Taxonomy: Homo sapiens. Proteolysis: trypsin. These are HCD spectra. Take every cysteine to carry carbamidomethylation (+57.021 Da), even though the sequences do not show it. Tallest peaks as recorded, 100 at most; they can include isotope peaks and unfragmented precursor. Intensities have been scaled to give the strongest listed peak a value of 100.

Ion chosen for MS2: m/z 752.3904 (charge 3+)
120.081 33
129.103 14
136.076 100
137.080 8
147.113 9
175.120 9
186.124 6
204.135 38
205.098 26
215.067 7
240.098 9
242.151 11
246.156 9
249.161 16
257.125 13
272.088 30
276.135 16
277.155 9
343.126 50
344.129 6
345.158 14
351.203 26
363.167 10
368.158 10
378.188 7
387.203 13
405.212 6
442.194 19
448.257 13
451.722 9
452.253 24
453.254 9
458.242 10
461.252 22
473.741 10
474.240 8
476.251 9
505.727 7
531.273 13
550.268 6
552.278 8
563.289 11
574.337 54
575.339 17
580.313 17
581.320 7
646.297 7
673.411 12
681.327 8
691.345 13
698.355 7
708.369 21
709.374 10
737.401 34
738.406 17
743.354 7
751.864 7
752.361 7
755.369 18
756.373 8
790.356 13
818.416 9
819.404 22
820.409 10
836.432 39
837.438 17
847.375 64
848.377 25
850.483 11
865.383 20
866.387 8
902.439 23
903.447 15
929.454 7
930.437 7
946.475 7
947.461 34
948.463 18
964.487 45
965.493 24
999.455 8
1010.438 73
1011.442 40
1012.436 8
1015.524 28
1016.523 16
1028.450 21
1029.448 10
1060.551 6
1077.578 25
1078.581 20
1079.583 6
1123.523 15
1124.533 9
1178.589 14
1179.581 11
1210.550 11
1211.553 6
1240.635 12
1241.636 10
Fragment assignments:
147.113	y_1 +K
204.135	y_2 +G
351.203	y_3 +F
452.253	y_4 +T
580.313	y_5 +Q
708.369	y_6 +Q
836.432	y_7 +Q
964.487	y_8 +Q
1077.578	y_9 +L
1240.635	y_10 +Y
215.067	b_2 +[+42.0106]-GD
272.088	b_3 +G
343.126	b_4 +A
442.194	b_5 +V
698.355	b_7 +KQ
755.369	b_8 +G
378.188	b_8^2+
902.439	b_9 +F
451.722	b_9^2+
1015.524	b_10 +L
1178.589	b_11 +Y
129.103	y_1-H2O
186.124	y_2-H2O
563.289	y_5-NH3
691.345	y_6-NH3
818.416	y_7-H2O
819.404	y_7-NH3
946.475	y_8-H2O
947.461	y_8-NH3
473.741	y_8-H2O^2+
1060.551	y_9-NH3
552.278	b_6-H2O
681.327	b_7-NH3
205.098	internal GF
242.151	internal LQ
249.161	internal LY-CO
257.125	internal QQ
277.155	internal LY
405.212	internal YLQ
461.252	internal KQGF
120.081	imm. F
136.076	imm. Y
137.080	imm. Y isotope
344.129	b_4 isotope
453.254	y_4 isotope
474.240	y_8-H2O^2+ isotope
581.320	y_5 isotope
709.374	y_6 isotope
756.373	b_8 isotope
820.409	y_7-NH3 isotope
837.438	y_7 isotope
903.447	b_9 isotope
948.463	y_8-NH3 isotope
965.493	y_8 isotope
1016.523	b_10 isotope
1078.581	y_9 isotope
1079.583	y_9 2nd isotope
1241.636	y_10 isotope
Candidates, best first:
#1 [+42.0106]-GDGAVKQGFLYLQQQQTFGK (confidence 99%)
Modified residues: acetylation on the N-terminus
Chemical formula: C102H155N27O31
Theoretical neutral mass: 2254.1382 Da
Precursor mass error: +4.9 ppm
Precursor neutral mass: 2254.149 Da
Residues the ladder does not order: G1-D2, K6-Q7